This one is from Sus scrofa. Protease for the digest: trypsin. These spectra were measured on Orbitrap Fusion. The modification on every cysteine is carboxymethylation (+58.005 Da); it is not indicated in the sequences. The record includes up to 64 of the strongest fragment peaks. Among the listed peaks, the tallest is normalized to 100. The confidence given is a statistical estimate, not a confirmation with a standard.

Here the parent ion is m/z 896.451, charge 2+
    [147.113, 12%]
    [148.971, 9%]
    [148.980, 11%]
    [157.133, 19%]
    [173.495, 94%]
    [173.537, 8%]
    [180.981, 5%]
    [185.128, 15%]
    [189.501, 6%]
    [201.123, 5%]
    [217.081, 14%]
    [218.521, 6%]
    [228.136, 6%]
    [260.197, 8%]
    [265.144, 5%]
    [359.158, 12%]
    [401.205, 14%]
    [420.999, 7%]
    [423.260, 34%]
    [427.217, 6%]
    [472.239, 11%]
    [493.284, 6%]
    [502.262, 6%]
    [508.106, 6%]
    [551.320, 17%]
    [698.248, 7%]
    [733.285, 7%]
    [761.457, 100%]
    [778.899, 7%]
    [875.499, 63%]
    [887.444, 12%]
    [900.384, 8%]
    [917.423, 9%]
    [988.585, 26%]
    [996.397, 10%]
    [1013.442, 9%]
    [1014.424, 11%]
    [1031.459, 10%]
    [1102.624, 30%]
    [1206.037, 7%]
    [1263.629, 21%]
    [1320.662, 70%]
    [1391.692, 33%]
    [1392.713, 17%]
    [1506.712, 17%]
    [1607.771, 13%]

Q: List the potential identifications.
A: ALTDAGCNLNPLQYIK
How sure: confident, 99%

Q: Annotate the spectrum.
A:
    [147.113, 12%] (y(1))
    [148.971, 9%] (unassigned)
    [148.980, 11%] (unassigned)
    [157.133, 19%] (a(2))
    [173.495, 94%] (unassigned)
    [173.537, 8%] (unassigned)
    [180.981, 5%] (unassigned)
    [185.128, 15%] (b(2))
    [189.501, 6%] (unassigned)
    [201.123, 5%] (unassigned)
    [217.081, 14%] (int(TD))
    [218.521, 6%] (unassigned)
    [228.136, 6%] (int(NL))
    [260.197, 8%] (y(2))
    [265.144, 5%] (unassigned)
    [359.158, 12%] (unassigned)
    [401.205, 14%] (b(4))
    [420.999, 7%] (unassigned)
    [423.260, 34%] (y(3))
    [427.217, 6%] (unassigned)
    [472.239, 11%] (b(5))
    [493.284, 6%] (unassigned)
    [502.262, 6%] (int(PLQY))
    [508.106, 6%] (unassigned)
    [551.320, 17%] (y(4))
    [698.248, 7%] (unassigned)
    [733.285, 7%] (unassigned)
    [761.457, 100%] (y(6))
    [778.899, 7%] (unassigned)
    [875.499, 63%] (y(7))
    [887.444, 12%] (p-H2O++)
    [900.384, 8%] (b(9)-NH3)
    [917.423, 9%] (unassigned)
    [988.585, 26%] (y(8))
    [996.397, 10%] (unassigned)
    [1013.442, 9%] (b(10)-H2O)
    [1014.424, 11%] (b(10)-NH3)
    [1031.459, 10%] (unassigned)
    [1102.624, 30%] (y(9))
    [1206.037, 7%] (unassigned)
    [1263.629, 21%] (y(10))
    [1320.662, 70%] (y(11))
    [1391.692, 33%] (y(12))
    [1392.713, 17%] (unassigned)
    [1506.712, 17%] (y(13))
    [1607.771, 13%] (y(14))

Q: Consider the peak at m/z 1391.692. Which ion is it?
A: The signal at m/z 1391.692 corresponds to y(12), namely the last 12 residues (AGCNLNPLQYIK), charge 1+.